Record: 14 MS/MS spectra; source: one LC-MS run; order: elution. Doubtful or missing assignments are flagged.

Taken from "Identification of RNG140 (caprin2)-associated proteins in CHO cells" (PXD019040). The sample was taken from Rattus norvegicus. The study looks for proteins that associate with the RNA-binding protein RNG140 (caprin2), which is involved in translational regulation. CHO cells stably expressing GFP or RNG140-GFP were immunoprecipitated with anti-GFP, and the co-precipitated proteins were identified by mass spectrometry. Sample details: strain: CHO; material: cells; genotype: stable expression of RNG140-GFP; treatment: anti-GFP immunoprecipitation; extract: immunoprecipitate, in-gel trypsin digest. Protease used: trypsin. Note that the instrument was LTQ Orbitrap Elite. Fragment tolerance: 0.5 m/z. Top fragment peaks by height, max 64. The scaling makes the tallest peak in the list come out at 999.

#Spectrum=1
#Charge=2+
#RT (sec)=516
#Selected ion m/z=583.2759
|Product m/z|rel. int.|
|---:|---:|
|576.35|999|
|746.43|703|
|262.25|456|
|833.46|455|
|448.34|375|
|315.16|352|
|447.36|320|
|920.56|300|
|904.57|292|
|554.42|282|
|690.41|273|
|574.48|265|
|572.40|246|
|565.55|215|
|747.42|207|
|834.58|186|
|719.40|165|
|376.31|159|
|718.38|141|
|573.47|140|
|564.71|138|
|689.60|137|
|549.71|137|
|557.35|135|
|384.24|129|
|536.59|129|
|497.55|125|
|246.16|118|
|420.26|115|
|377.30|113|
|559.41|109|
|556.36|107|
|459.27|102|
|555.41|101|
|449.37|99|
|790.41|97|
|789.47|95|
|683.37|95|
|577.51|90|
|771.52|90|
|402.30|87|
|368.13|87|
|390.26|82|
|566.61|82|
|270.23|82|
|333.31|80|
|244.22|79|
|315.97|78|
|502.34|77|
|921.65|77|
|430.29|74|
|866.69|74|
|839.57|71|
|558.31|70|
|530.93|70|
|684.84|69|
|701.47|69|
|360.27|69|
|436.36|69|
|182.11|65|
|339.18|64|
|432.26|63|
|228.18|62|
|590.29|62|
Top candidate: SGTSSGLQAN(+0.98)SR
Match confidence: highly likely
Other candidates: SGTSSGLQ(+0.98)ANSR (less likely)
Same sequence; the site is what is uncertain.
Ion assignments for the first candidate: 228.18 [b3-H2O] | 244.22 [y2-H2O] | 246.16 [b3] | 262.25 [y2] | 315.16 [b4-H2O] | 333.31 [b4] | 360.27 [y3-NH3] | 377.30 [y3] | 402.30 [b5-H2O] | 420.26 [b5] | 430.29 [y4-H2O] | 448.34 [y4] | 449.37 [y4 iso1] | 459.27 [b6-H2O] | 502.34 [y10-H2O²⁺] | 530.93 [y11-H2O²⁺] | 572.40 [b7-H2O] | 574.48 [prec-H2O²⁺] | 576.35 [y5] | 577.51 [y5 iso1] | 590.29 [b7] | 690.41 [a8] | 701.47 [b8-NH3] | 718.38 [b8] | 746.43 [y7] | 747.42 [y7 iso1] | 771.52 [b9-H2O] | 789.47 [b9] | 833.46 [y8] | 834.58 [y8 iso1] | 904.57 [b10] | 920.56 [y9] | 921.65 [y9 iso1]

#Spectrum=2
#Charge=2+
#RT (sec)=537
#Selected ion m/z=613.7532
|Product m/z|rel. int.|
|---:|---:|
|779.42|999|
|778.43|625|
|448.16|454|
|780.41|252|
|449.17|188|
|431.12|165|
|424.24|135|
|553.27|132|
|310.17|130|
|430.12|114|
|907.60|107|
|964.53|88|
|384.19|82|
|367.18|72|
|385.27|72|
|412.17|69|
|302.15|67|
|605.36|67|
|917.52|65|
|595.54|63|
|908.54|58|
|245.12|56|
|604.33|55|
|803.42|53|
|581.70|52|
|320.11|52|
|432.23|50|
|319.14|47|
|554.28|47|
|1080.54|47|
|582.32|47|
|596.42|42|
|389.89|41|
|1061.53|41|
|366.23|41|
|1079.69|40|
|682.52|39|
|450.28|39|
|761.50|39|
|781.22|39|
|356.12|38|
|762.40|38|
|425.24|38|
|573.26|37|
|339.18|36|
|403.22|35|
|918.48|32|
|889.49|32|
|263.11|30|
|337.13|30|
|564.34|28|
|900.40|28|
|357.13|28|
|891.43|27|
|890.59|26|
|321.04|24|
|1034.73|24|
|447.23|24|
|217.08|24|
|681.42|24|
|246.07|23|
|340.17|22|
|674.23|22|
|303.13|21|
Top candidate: M(+15.99)N(+0.98)GQPQ(+0.98)ENYK
Match confidence: more likely than not
Other candidates: M(+15.99)N(+0.98)GQ(+0.98)PQENYK (less likely)
Same sequence; the site is what is uncertain.
Ion assignments for the first candidate: 245.12 [b2-H2O] | 263.11 [b2] | 302.15 [b3-H2O] | 310.17 [y2] | 320.11 [b3] | 424.24 [y3] | 425.24 [y3 iso1] | 430.12 [b4-H2O] | 431.12 [b4-NH3] | 432.23 [b4-NH3 iso1] | 448.16 [b4] | 449.17 [b4 iso1] | 553.27 [y4] | 554.28 [y4 iso1] | 674.23 [b6] | 761.50 [y6-H2O] | 779.42 [y6] | 780.41 [y6 iso1] | 803.42 [b7] | 889.49 [y7-H2O] | 900.40 [b8-NH3] | 907.60 [y7] | 908.54 [y7 iso1] | 917.52 [b8] | 918.48 [b8 iso1] | 964.53 [y8] | 1061.53 [y9-H2O] | 1080.54 [b9]

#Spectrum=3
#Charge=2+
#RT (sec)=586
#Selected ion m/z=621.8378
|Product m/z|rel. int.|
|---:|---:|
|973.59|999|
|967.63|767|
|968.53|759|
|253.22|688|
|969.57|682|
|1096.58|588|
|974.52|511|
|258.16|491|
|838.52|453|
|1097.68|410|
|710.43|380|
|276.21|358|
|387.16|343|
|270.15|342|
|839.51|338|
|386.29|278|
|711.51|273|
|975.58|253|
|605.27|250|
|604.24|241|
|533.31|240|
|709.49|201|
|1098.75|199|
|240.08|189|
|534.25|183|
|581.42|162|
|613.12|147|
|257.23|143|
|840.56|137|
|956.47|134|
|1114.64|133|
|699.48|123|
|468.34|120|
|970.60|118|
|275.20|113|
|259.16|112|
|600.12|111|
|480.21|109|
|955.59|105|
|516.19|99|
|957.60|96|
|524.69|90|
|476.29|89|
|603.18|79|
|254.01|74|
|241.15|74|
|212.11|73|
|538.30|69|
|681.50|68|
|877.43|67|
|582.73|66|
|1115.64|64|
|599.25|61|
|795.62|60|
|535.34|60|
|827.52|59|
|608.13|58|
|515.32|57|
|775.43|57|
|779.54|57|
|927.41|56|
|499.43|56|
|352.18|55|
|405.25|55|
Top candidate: LRPTLQ(+0.98)EEQK
Match confidence: more likely than not
Other candidates: LRPTLQEEQ(+0.98)K (less likely)
Same sequence; the site is what is uncertain.
Ion assignments for the first candidate: 253.22 [b2-NH3] | 257.23 [y2-H2O] | 258.16 [y2-NH3] | 270.15 [b2] | 275.20 [y2] | 386.29 [y3-H2O] | 468.34 [b4] | 515.32 [y4-H2O] | 516.19 [y4-NH3] | 533.31 [y4] | 581.42 [b5] | 613.12 [prec-H2O²⁺] | 710.43 [b6] | 775.43 [y6] | 955.59 [y8-H2O] | 956.47 [y8-NH3] | 957.60 [y8-NH3 iso1] | 973.59 [y8] | 974.52 [y8 iso1] | 1096.58 [b9] | 1097.68 [b9 iso1]

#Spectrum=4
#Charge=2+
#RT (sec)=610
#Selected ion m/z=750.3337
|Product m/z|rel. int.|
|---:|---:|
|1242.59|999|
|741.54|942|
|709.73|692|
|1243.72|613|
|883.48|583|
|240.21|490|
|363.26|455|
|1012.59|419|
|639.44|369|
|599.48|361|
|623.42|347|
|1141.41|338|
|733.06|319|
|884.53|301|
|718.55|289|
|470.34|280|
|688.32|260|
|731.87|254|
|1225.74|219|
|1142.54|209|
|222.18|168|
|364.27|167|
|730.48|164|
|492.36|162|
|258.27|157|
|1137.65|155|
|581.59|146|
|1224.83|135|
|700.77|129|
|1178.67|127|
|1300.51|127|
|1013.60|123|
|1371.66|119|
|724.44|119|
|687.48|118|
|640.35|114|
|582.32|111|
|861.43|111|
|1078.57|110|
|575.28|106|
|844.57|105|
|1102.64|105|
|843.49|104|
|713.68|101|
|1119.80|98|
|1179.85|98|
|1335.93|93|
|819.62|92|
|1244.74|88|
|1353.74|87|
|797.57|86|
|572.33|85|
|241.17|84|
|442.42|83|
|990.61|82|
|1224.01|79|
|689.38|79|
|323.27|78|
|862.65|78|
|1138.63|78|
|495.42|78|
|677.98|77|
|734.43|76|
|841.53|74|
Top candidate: EKTEEMLM(+15.99)Q(+0.98)SEK
Match confidence: highly likely
Ion assignments: 240.21 [b2-H2O] | 258.27 [b2] | 363.26 [y3] | 442.42 [y7²⁺] | 470.34 [b4-H2O] | 492.36 [y4] | 639.44 [y5] | 640.35 [y5 iso1] | 730.48 [b6-H2O] | 734.43 [y6-H2O] | 741.54 [prec-H2O²⁺] | 843.49 [b7-H2O] | 844.57 [b7-NH3] | 861.43 [b7] | 883.48 [y7] | 884.53 [y7 iso1] | 990.61 [b8-H2O] | 1012.59 [y8] | 1013.60 [y8 iso1] | 1137.65 [b9] | 1138.63 [b9 iso1] | 1141.41 [y9] | 1142.54 [y9 iso1] | 1242.59 [y10] | 1243.72 [y10 iso1] | 1353.74 [b11 or y11-NH3]

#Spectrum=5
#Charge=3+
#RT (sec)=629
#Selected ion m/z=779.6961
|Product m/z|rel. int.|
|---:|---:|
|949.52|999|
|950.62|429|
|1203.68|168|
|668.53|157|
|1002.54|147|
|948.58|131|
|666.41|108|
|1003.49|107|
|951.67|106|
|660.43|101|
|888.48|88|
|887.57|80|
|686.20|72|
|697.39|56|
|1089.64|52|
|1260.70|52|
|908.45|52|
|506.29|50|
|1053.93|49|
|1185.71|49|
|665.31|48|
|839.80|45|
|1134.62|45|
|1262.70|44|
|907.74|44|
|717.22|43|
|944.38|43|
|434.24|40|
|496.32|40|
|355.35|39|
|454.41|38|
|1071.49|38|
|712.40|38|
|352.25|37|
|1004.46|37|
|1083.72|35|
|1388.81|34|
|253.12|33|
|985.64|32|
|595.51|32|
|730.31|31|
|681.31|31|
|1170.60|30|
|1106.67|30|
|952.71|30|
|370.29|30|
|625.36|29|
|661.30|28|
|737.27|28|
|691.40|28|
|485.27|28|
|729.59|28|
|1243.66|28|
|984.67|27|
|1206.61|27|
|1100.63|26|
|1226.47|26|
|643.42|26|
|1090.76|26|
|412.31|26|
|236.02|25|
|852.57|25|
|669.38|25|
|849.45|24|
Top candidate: NSSYAHGGLDSNGKPADAVYGQ(+0.98)K
Match confidence: highly likely
Ion assignments: 496.32 [y4] | 506.29 [b5-NH3] | 595.51 [y5] | 643.42 [b6-NH3] | 660.43 [b6] | 661.30 [b6 iso1] | 666.41 [y6] | 668.53 [y13²⁺] | 852.57 [y8] | 887.57 [b9] | 949.52 [y9] | 950.62 [y9 iso1] | 985.64 [b10-NH3] | 1002.54 [b10] | 1003.49 [b10 iso1] | 1089.64 [b11] | 1090.76 [b11 iso1] | 1134.62 [y11] | 1203.68 [b12] | 1243.66 [b13-NH3] | 1260.70 [b13] | 1388.81 [b14]

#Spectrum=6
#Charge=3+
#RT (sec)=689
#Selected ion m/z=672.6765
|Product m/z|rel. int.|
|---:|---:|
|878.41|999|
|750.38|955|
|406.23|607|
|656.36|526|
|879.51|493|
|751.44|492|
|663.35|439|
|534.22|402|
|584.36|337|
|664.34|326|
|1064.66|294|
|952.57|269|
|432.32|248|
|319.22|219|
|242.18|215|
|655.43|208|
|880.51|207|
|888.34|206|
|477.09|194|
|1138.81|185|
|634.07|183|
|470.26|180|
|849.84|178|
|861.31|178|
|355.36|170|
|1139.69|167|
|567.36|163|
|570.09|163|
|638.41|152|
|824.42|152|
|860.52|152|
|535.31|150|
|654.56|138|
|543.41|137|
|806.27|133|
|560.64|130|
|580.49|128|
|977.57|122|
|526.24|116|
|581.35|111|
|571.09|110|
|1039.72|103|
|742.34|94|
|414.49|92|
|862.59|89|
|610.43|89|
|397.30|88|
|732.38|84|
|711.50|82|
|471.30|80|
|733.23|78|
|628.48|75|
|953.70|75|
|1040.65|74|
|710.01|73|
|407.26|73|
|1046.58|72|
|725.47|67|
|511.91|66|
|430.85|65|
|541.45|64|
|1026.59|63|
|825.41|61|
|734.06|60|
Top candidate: KLPPGSW(+15.99)AVSVQSEQSGSR
Match confidence: about even
Other candidates: KLPP(+15.99)GSWAVSVQSEQSGSR (less likely)
Same sequence; the site is what is uncertain.
Ion assignments for the first candidate: 242.18 [b2] | 319.22 [y3] | 406.23 [y4] | 407.26 [y4 iso1] | 477.09 [b9²⁺] | 534.22 [y5] | 535.31 [y5 iso1] | 570.09 [b11²⁺] | 580.49 [b6] | 634.07 [b12²⁺] | 663.35 [y6] | 710.01 [y13-H2O²⁺] | 732.38 [y7-H2O] | 750.38 [y7] | 751.44 [y7 iso1] | 806.27 [b15²⁺] | 878.41 [y8] | 879.51 [y8 iso1] | 952.57 [b9] | 953.70 [b9 iso1] | 977.57 [y9] | 1039.72 [b10] | 1040.65 [b10 iso1] | 1046.58 [y10-H2O] | 1064.66 [y10] | 1138.81 [b11] | 1139.69 [b11 iso1]

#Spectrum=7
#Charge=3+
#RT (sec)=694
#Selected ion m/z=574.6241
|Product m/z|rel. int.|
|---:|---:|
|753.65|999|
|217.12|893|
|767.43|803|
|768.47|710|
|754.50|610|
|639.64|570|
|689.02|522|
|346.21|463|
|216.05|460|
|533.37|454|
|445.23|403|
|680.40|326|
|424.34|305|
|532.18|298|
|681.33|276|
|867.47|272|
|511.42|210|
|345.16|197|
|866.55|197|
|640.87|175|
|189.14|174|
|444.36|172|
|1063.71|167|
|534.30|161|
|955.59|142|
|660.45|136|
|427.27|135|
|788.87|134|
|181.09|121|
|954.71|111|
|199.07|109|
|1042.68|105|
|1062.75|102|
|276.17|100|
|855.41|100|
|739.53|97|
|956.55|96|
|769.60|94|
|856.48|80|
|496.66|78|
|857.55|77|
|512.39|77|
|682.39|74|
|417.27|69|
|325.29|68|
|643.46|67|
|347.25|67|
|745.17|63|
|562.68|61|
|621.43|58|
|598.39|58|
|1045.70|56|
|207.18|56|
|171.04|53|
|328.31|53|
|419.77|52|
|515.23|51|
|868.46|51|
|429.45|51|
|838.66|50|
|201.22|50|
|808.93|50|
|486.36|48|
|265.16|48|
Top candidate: SQ(+0.98)EVSKPVVSFEQEK
Match confidence: more likely than not
Ion assignments: 189.14 [a2] | 199.07 [b2-H2O] | 217.12 [b2] | 276.17 [y2] | 346.21 [b3] | 417.27 [a4] | 419.77 [b8-H2O²⁺] | 427.27 [b4-H2O] | 445.23 [b4] | 532.18 [y9²⁺ or b5] | 533.37 [y4] | 534.30 [y4 iso1] | 639.64 [y11²⁺] | 660.45 [b6] | 680.40 [y5] | 689.02 [y12²⁺] | 753.65 [y13²⁺] | 767.43 [y6] | 788.87 [b14²⁺] | 866.55 [y7] | 955.59 [b9] | 956.55 [b9 iso1] | 1042.68 [b10] | 1062.75 [y9]

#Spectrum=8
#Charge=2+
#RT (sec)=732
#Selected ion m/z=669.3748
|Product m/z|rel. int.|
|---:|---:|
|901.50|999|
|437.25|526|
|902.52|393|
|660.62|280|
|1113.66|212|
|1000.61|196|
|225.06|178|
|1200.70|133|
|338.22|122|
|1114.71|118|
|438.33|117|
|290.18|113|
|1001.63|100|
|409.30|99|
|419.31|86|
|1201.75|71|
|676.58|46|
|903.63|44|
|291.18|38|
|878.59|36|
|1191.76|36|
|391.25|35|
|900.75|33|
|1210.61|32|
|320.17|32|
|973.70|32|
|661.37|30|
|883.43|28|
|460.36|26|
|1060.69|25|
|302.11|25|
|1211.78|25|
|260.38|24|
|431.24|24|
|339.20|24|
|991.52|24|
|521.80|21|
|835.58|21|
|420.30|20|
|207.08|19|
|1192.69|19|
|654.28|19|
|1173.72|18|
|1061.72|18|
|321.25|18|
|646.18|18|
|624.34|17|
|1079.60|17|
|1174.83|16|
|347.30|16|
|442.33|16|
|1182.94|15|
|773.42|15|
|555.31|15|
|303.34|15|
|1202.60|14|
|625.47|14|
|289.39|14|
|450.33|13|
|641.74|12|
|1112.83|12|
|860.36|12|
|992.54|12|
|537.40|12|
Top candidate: HSLVPQSQ(+0.98)ISLK
Match confidence: highly likely
Other candidates: HSLVPQ(+0.98)SQISLK (less likely)
Same sequence; the site is what is uncertain.
Ion assignments for the first candidate: 225.06 [b2] | 260.38 [y2] | 320.17 [b3-H2O] | 338.22 [b3] | 347.30 [y3] | 409.30 [a4] | 419.31 [b4-H2O] | 420.30 [b4-H2O iso1] | 437.25 [b4] | 438.33 [b4 iso1] | 460.36 [y4] | 660.62 [prec-H2O²⁺] | 878.59 [b8] | 883.43 [y8-H2O] | 901.50 [y8] | 902.52 [y8 iso1] | 991.52 [b9] | 992.54 [b9 iso1] | 1000.61 [y9] | 1001.63 [y9 iso1] | 1060.69 [b10-H2O] | 1061.72 [b10-H2O iso1] | 1113.66 [y10] | 1114.71 [y10 iso1] | 1191.76 [b11] | 1192.69 [b11 iso1] | 1200.70 [y11] | 1201.75 [y11 iso1]

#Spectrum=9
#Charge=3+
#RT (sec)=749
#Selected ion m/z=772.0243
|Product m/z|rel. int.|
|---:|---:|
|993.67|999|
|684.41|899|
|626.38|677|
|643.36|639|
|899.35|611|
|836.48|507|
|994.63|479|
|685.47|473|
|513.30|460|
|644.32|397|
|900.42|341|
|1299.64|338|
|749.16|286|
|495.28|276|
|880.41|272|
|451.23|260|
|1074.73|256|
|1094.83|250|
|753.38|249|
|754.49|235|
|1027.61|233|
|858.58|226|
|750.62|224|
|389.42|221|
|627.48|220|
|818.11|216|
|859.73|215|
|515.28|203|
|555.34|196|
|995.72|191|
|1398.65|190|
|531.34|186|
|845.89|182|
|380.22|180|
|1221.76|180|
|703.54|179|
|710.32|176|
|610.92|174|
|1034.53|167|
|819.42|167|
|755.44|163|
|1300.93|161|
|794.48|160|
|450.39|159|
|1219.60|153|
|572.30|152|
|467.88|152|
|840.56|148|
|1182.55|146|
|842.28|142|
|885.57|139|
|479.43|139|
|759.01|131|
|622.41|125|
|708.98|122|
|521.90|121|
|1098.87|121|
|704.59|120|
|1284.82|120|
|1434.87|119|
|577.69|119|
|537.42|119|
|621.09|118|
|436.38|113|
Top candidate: EQASVQPGTPVSWEN(+0.98)NAENQK
Match confidence: about even
Other candidates: EQASVQPGTPVSWENN(+0.98)AENQK (less likely)
Same sequence; the site is what is uncertain.
Ion assignments for the first candidate: 389.42 [y3] | 515.28 [b5] | 610.92 [y10²⁺] | 626.38 [b6-NH3] | 627.48 [b6-NH3 iso1] | 643.36 [b6] | 684.41 [b13²⁺] | 703.54 [y6] | 708.98 [y12²⁺] | 749.16 [b14²⁺] | 836.48 [y15²⁺] | 899.35 [b17²⁺] | 993.67 [y18²⁺] | 1094.83 [b11]

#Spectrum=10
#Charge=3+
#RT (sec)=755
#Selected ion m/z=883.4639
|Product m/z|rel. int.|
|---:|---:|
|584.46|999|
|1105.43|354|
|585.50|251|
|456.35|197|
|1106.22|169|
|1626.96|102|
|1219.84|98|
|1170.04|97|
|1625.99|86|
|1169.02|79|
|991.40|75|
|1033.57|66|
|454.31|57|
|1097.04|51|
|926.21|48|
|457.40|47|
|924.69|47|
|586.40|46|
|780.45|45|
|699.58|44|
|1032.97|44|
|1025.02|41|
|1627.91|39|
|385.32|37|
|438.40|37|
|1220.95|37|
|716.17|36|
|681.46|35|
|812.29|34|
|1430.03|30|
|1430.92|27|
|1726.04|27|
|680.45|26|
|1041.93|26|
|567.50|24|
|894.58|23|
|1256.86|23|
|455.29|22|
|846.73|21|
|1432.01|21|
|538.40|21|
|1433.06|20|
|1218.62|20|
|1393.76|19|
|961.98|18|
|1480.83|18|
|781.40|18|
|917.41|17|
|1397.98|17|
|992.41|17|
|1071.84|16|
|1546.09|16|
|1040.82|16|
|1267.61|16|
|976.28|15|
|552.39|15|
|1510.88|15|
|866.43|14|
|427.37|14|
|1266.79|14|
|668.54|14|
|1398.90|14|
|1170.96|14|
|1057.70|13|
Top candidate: no confident match

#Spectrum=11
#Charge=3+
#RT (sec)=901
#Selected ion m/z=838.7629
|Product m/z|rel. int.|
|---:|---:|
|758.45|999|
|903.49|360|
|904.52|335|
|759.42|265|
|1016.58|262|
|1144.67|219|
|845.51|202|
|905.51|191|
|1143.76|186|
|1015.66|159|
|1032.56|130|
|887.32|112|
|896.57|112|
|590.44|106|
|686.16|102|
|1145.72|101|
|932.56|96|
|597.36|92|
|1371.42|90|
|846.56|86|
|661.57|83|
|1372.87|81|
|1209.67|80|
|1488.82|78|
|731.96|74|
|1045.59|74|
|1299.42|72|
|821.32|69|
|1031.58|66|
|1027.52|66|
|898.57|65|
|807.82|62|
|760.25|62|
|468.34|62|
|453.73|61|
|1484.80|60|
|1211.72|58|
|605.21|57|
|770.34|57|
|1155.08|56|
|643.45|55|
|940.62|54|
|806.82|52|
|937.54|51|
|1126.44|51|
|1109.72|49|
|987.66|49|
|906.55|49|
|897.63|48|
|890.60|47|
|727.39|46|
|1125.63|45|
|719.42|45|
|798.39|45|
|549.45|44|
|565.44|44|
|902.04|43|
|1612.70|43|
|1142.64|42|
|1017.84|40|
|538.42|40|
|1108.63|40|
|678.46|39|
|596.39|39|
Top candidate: ESESLKELVQPEIQ(+0.98)PQEFLNR
Match confidence: about even
Other candidates: ESESLKELVQPEIQPQ(+0.98)EFLNR (less likely)
Same sequence; the site is what is uncertain.
Ion assignments for the first candidate: 549.45 [y4] | 678.46 [y5] | 898.57 [b8-H2O] | 903.49 [y7] | 1015.66 [b9] | 1032.56 [y8] | 1125.63 [b10-H2O] | 1143.76 [b10]

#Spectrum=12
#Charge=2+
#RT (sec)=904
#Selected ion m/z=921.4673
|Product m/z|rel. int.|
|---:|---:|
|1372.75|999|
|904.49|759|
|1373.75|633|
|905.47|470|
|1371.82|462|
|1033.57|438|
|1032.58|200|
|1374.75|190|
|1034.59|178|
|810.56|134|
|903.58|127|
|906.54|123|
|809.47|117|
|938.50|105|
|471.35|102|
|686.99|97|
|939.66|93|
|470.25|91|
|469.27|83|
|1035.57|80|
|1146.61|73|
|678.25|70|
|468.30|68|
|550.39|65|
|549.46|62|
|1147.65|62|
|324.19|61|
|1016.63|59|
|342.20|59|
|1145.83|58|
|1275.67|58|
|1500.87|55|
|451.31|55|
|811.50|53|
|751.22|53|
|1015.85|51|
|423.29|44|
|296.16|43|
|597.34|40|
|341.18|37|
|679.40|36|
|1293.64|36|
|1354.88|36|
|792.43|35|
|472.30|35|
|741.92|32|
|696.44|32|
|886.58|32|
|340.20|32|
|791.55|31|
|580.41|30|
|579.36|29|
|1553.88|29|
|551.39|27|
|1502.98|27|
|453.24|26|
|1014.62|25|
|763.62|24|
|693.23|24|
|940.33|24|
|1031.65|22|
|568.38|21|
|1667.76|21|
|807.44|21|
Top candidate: ELVQPEIQ(+0.98)PQ(+0.98)EFLNR
Match confidence: highly likely
Other candidates: ELVQ(+0.98)PEIQPQ(+0.98)EFLNR (less likely)
Same sequence; the site is what is uncertain.
Ion assignments for the first candidate: 324.19 [b3-H2O] | 342.20 [b3] | 453.24 [b4-NH3] | 470.25 [b4] | 550.39 [b5-NH3] | 551.39 [b5-NH3 iso1] | 686.99 [y11²⁺] | 696.44 [b6] | 741.92 [y12-H2O²⁺] | 792.43 [b7-NH3] | 807.44 [y6] | 809.47 [b7] | 886.58 [y7-H2O] | 904.49 [y7] | 905.47 [y7 iso1] | 938.50 [b8] | 1033.57 [y8] | 1034.59 [y8 iso1] | 1035.57 [b9] | 1293.64 [b11] | 1372.75 [y11] | 1373.75 [y11 iso1] | 1500.87 [y12] | 1553.88 [b13] | 1667.76 [b14]

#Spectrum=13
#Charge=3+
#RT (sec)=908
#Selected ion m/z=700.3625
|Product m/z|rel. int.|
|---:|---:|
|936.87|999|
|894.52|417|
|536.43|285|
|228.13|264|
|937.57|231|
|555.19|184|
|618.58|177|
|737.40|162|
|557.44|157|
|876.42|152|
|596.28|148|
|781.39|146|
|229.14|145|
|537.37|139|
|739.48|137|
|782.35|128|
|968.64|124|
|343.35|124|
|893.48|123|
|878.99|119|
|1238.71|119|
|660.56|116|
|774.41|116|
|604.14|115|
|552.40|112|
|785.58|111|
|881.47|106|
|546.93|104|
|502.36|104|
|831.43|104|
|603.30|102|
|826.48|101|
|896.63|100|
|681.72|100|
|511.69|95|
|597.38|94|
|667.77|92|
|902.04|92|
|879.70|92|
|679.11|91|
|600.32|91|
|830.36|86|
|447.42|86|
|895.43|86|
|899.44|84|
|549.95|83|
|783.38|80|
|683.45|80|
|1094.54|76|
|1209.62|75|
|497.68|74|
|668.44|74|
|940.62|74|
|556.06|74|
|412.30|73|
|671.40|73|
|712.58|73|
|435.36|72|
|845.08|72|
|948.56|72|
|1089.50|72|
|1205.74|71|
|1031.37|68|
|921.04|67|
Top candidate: GGLN(+0.98)GAM(+15.99)YLPSKELDYLIK
Match confidence: highly likely
Ion assignments: 228.13 [b3] | 343.35 [b4] | 536.43 [y4] | 555.19 [y9²⁺] | 600.32 [b7-H2O] | 603.30 [y10²⁺] | 604.14 [b12²⁺] | 668.44 [b13²⁺] | 681.72 [y18³⁺] | 781.39 [b8] | 876.42 [b9-H2O or y7-NH3] | 878.99 [y15²⁺] | 893.48 [y7] | 894.52 [b9] | 895.43 [b9 iso1] | 936.87 [y16²⁺] | 1205.74 [y10]

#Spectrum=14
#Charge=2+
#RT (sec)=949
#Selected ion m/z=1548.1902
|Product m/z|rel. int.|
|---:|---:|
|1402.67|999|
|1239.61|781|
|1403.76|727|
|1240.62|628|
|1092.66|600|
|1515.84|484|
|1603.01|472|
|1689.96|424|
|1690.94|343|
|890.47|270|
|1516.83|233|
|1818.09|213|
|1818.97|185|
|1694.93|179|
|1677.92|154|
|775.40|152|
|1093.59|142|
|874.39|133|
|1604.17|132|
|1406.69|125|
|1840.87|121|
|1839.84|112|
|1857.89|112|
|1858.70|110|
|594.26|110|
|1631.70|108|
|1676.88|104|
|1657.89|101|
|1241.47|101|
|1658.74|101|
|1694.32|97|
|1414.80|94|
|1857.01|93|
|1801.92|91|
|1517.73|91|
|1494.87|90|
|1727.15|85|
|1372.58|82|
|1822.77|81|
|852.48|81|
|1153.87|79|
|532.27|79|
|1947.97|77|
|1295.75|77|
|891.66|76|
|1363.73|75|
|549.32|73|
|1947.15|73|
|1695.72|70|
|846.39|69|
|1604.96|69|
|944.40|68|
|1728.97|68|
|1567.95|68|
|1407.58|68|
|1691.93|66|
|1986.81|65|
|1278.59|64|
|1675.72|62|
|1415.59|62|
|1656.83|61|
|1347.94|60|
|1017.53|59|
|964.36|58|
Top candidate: NESLSVEDQM(+15.99)EQSSLYFW(+15.99)DLLEGSEK
Match confidence: about even
Ion assignments: 532.27 [y5-NH3] | 549.32 [y5] | 775.40 [y7] | 846.39 [a8] | 874.39 [b8] | 890.47 [y8] | 891.66 [y8 iso1] | 1092.66 [y9] | 1093.59 [y9 iso1] | 1239.61 [y10] | 1240.62 [y10 iso1] | 1278.59 [b11] | 1402.67 [y11] | 1403.76 [y11 iso1] | 1406.69 [b12] | 1407.58 [b12 iso1] | 1515.84 [y12] | 1516.83 [y12 iso1] | 1603.01 [y13] | 1604.17 [y13 iso1] | 1675.72 [b15-H2O] | 1676.88 [b15-NH3] | 1689.96 [y14] | 1690.94 [y14 iso1] | 1818.09 [y15] | 1818.97 [y15 iso1] | 1839.84 [b16-NH3] | 1840.87 [b16-NH3 iso1] | 1857.01 [b16] | 1857.89 [b16 iso1] | 1947.15 [y16] | 1947.97 [y16 iso1] | 1986.81 [b17-NH3]